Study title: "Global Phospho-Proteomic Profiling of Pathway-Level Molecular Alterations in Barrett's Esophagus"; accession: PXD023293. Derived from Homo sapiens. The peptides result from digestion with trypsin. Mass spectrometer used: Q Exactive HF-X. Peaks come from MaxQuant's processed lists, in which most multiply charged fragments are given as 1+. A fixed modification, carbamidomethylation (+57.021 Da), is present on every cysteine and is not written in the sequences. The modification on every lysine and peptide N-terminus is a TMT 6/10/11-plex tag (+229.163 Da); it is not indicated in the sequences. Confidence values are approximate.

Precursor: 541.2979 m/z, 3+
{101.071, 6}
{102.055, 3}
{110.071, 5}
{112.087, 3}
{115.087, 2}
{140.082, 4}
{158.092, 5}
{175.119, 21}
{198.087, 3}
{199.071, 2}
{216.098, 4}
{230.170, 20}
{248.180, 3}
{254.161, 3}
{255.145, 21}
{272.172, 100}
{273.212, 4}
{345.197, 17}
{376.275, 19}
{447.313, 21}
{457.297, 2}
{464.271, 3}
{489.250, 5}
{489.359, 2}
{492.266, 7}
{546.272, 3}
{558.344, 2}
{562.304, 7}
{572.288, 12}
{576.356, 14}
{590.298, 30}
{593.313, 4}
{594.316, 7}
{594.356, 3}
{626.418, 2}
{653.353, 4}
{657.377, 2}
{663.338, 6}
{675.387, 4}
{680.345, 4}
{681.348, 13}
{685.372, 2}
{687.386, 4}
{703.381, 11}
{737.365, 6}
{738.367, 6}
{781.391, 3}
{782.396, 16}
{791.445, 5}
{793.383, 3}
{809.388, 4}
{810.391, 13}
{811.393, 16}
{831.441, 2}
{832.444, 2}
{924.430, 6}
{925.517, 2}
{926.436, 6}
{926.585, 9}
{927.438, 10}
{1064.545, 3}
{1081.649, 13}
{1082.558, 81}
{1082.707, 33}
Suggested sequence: DSGTLQSQEAK
Confidence: very high
Other possibilities: none
PTMs: only the fixed ones; Calculated mass: 1620.8725 Da; Precursor error: -0.4 ppm; Share of listed intensity explained: 28%; Bond coverage: 8 of 10
Fragment assignments: 590.298 = b4, 447.313 = y2, 230.170 = tag ion, 376.275 = y1, 345.197 = b1, 576.356 = y3, 572.288 = b4-18, 703.381 = b5, 562.304 = a4, 101.071 = imm. Q, 791.445 = y5, 489.250 = b3, 687.386 = y4-17, 675.387 = a5, 102.055 = imm. E, 832.444 = b6 iso1, 831.441 = b6, 558.344 = y3-18, 685.372 = b5-18